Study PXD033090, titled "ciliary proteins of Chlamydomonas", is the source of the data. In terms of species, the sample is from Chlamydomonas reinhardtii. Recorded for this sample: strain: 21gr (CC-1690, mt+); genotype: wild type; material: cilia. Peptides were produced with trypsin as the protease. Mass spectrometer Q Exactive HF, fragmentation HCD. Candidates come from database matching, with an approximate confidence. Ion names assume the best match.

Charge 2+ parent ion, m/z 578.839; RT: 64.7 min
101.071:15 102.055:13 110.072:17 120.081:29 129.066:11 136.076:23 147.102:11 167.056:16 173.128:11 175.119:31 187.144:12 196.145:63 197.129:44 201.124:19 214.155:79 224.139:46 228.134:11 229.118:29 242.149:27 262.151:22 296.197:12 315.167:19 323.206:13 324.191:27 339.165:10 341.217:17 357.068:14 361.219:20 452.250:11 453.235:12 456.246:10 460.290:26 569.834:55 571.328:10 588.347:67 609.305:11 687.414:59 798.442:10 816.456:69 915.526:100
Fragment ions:
175.119	y1
262.151	y2
361.219	y3
460.290	y4
588.347	y5
687.414	y6
816.456	y7
915.526	y8
242.149	b2
341.217	b3
798.442	y7-H2O
224.139	b2-H2O
323.206	b3-H2O
324.191	b3-NH3
452.250	b4-H2O
453.235	b4-NH3
101.071	a1
214.155	a2
569.834	prec-H2O^2
201.124	internal VE-CO
228.134	internal VQ
229.118	internal VE
456.246	internal VEVQ
102.055	imm E
Leading candidate: QLVEVQVVSR (99%)
Chemical formula: C50H89N15O16
Theoretical neutral mass: 1155.6612 Da
Intensity explained: 72%
Bonds covered: 8 of 9
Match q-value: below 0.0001
Order not fixed by the main ion series: Q1-L2